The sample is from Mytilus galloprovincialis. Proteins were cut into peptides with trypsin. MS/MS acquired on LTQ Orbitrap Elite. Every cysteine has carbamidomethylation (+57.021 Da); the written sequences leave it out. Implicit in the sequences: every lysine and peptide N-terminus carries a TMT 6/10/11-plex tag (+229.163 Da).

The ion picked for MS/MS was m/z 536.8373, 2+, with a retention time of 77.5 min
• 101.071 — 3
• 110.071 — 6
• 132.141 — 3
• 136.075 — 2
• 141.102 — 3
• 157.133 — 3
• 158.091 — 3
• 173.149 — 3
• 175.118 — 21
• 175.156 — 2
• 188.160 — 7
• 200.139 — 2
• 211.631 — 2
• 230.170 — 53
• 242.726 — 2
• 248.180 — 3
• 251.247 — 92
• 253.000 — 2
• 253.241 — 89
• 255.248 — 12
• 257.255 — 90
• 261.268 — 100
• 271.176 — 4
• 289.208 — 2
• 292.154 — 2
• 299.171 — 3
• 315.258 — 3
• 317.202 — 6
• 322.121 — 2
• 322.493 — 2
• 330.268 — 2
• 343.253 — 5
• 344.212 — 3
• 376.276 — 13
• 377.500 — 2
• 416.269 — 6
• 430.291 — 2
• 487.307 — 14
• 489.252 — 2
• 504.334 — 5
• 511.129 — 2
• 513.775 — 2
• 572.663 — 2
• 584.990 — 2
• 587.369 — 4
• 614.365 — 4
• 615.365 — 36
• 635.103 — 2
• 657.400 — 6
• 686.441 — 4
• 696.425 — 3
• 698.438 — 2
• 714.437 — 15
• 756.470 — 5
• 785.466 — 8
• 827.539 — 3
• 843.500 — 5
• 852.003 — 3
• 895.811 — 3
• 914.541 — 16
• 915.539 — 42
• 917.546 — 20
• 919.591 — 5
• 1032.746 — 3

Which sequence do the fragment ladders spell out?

The precursor sits at m/z 536.8373 with charge 2+, so the neutral mass is 1071.660 Da.

y series read C-terminus first; origin at water plus a proton (19.018):
y1 175.118: +156.100 = R
y ion 657.400: +482.282 = a gap that this step does not resolve
y ion 756.470: +99.070 = V
Gap from the last y ion to MH+: 316.20 = S with the terminal +229.16

Stepping through the b ions from the N-terminus, beginning from a proton (1.007):
b1 317.202: +316.195 = S with the terminal +229.16
b2 416.269: +99.067 = V
b3 487.307: +71.038 = A
b4 615.365: +128.058 = Q
b5 714.437: +99.072 = V
b6 785.466: +71.029 = A
MH+ minus water minus the last b ion: 269.19 = perhaps L/I + R (order unknown)

From b 785.466, y 175.118 and the neutral mass: 113.09 = L/I

The match is SVAQVALR (calculated mass 1071.660 Da). Caveat: nothing in these steps tells L from I.

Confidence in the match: 0.99
Marked peaks: 101.071 [immonium Q]; 158.091 [y1-NH3]; 175.118 [y1]; 230.170 [cleaved tag]; 271.176 [y2-NH3]; 289.208 [a1]; 317.202 [b1]; 416.269 [b2]; 487.307 [b3]; 587.369 [a4]; 615.365 [b4]; 657.400 [y6]; 686.441 [a5]; 696.425 [b5-H2O]; 714.437 [b5]; 756.470 [y7]; 785.466 [b6]